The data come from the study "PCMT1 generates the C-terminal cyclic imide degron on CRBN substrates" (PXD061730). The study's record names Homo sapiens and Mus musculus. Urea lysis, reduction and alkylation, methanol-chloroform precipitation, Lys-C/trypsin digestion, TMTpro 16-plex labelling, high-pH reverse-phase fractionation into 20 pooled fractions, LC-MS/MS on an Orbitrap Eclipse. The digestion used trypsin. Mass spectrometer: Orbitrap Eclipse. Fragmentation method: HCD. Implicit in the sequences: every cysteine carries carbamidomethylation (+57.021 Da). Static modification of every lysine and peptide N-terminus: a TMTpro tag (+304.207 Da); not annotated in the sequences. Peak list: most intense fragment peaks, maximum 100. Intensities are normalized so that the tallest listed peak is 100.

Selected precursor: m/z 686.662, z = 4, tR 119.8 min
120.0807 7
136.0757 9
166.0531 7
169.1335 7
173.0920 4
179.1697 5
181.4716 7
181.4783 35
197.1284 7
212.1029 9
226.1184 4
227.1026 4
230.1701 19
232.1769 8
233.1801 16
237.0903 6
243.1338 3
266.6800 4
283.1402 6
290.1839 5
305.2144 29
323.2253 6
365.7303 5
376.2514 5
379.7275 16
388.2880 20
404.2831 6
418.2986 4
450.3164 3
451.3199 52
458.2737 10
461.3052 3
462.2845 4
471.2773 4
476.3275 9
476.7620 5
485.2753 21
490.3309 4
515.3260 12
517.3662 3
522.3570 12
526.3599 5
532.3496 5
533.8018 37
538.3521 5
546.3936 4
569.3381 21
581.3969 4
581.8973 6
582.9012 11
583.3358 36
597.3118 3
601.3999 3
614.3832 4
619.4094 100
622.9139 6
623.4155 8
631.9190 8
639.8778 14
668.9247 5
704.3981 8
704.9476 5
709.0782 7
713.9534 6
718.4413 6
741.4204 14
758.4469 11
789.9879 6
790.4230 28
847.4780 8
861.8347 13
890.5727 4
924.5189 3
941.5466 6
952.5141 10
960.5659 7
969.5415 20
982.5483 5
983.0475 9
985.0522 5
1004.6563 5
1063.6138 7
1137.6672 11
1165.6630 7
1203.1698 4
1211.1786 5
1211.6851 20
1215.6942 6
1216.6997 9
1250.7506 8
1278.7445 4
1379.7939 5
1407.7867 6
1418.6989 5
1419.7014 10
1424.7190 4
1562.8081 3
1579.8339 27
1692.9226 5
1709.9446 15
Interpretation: ARPEPNPVIEGDLKPAK, probability 99%
Modified residues: only the fixed ones | Elemental formula: C105[13C]21H210N26[15N]6O34 | Monoisotopic mass: 2742.6214 Da | Share of listed intensity explained: 56% | Backbone bonds with an ion: 13 of 16 | Protein: NADH dehydrogenase [ubiquinone] 1 alpha subcomplex subunit 8 (Ndufa8, Q9DCJ5) | Residues: 146-162 | Protein's organism: Mus musculus
Labelled peaks:
169.13,internal-PV-CO
197.13,internal-PV
212.10,internal-PN
227.10,internal-PE
243.13,internal-IE
266.68,b2^2
305.21,intact tag
376.25,b1
379.73,b4^2
451.32,y1
476.76,b6-NH3^2
485.28,b6^2
515.33,b2-NH3
522.36,y2
526.36,y4^2
532.35,b2
533.80,b7^2
546.39,internal-LK
582.90,y5^2
583.34,b8^2
601.40,y3-H2O
619.41,y3
639.88,b9^2
668.92,y7^2
704.40,b10^2
709.08,b14^3
718.44,internal-GDLK
758.45,b4
789.99,y9^2
790.42,b12^2
941.55,a6
952.51,b6-NH3
969.54,b6
1137.67,a8
1165.66,b8
1250.75,a9
1278.74,b9
1379.79,a10
1407.79,b10
1562.81,b12-NH3
1579.83,b12
1692.92,b13